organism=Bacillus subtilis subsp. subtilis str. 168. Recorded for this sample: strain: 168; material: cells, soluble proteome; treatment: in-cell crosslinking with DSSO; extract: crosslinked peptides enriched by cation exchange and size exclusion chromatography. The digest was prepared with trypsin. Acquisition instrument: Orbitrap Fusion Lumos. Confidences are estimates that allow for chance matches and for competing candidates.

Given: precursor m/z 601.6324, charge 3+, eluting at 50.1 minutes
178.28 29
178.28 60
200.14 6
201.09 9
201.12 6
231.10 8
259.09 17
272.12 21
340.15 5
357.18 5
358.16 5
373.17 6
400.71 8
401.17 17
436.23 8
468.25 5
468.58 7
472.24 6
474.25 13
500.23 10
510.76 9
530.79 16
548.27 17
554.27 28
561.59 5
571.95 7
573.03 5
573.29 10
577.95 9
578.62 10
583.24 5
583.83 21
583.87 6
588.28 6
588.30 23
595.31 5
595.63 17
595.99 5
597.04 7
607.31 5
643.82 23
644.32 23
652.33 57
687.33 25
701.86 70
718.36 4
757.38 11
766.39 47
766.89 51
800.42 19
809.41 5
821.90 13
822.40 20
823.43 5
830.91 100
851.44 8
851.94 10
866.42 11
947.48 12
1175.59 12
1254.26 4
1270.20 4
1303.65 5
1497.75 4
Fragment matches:
* 436.23 = y3+ +NFR
* 573.29 = y4+ +H
* 687.33 = y5+ +N
* 800.42 = y6+ +I
* 400.71 = y6++
* 947.48 = y7+ +F
* 474.25 = y7++
* 530.79 = y8++ +L
* 1175.59 = y9+ +D
* 588.30 = y9++
* 1303.65 = y10+ +Q
* 652.33 = y10++
* 701.86 = y11++ +V
* 766.39 = y12++ +E
* 830.91 = y13++ +E
* 554.27 = y13+++
* 866.42 = y14++ +A
* 577.95 = y14+++
* 272.12 = b3+ +AAE
* 401.17 = b4+ +E
* 500.23 = b5+ +V
* 643.82 = y10-NH3++
* 757.38 = y12-H2O++
* 821.90 = y13-H2O++
* 373.17 = a4+
* 472.24 = a5+
* 595.63 = prec-H2O+++
* 201.09 = internal-AE
* 231.10 = internal-EE-CO
* 259.09 = internal-EE
* 340.15 = internal-EEV-H2O
* 357.18 = internal-EVQ
* 358.16 = internal-EEV
* 644.32 = y10-NH3++ M+1
* 766.89 = y12++ M+1
* 822.40 = y13-H2O++ M+1
Assignment: AAEEVQDLFINHNFR - 99%
Modifications: none
Molecular formula: C80H119N23O25
Calculated mass: 1801.8747 Da
Error: +0.3 ppm
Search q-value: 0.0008
Taxon: Bacillus subtilis
Observed mass: 1801.875 Da